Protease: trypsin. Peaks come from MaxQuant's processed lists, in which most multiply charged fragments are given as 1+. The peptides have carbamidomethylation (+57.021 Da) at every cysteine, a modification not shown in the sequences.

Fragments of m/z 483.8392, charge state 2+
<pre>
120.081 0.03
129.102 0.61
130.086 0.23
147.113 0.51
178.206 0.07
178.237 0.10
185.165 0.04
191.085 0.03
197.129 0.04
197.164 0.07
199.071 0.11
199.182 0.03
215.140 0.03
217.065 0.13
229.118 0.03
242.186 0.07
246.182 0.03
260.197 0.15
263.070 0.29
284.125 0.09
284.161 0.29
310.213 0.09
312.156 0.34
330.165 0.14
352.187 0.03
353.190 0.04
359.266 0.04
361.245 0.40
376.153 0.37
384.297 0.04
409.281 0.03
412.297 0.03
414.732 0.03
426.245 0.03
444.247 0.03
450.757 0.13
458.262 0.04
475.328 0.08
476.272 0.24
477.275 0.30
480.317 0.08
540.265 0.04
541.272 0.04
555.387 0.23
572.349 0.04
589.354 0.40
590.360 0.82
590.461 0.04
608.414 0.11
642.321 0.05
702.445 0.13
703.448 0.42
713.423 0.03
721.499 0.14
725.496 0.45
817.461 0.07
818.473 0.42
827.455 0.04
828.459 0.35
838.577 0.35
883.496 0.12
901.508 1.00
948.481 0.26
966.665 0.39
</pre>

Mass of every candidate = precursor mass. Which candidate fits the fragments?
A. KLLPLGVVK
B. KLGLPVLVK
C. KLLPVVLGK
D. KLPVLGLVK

B, sequence KLGLPVLVK.

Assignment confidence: 99%
Explained peaks:
y_1-H2O+ 129.10
y_1-NH3+ 130.09
y_1+ 147.11
b_2+ 242.19
y_2+ 246.18
y_3+ 359.27
a_4+ 384.30
b_4+ 412.30
precursor-NH3++ 475.33
y_5+ 555.39
b_6+ 608.41
b_7+ 721.50
y_7+ 725.50
y_8+ 838.58